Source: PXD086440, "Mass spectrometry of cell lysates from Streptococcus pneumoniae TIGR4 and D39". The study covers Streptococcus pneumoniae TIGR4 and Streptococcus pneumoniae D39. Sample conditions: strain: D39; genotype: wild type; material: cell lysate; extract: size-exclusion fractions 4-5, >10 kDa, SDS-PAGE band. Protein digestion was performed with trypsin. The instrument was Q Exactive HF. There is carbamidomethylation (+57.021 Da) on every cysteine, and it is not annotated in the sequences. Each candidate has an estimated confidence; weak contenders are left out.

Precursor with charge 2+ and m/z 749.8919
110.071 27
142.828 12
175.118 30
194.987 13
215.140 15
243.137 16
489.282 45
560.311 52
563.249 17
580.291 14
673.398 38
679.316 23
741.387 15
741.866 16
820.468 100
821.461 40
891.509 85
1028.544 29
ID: LENNHAFLAGAVSR
P(correct): 99%
Alternative assignments: none close
Modifications: none; Elemental formula: C65H103N21O20; Mass error: +0.3 ppm; Share of listed intensity explained: 81%; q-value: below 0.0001; From protein: Probable manganese-dependent inorganic pyrophosphatase (ppaC, Q04JL5); Species: Streptococcus pneumoniae; Neutral mass: 1497.769 Da; Order not shown by the fragments: L1-E2, G10-S13
Peak assignments:
110.071 27 imm(H)
142.828 12 ?
175.118 30 y1
194.987 13 ?
215.140 15 a2
243.137 16 b2
489.282 45 y5
560.311 52 y6
563.249 17 ?
580.291 14 ?
673.398 38 y7
679.316 23 b6
741.387 15 precursor-17(2+)
741.866 16 ?
820.468 100 y8
821.461 40 ?
891.509 85 y9
1028.544 29 y10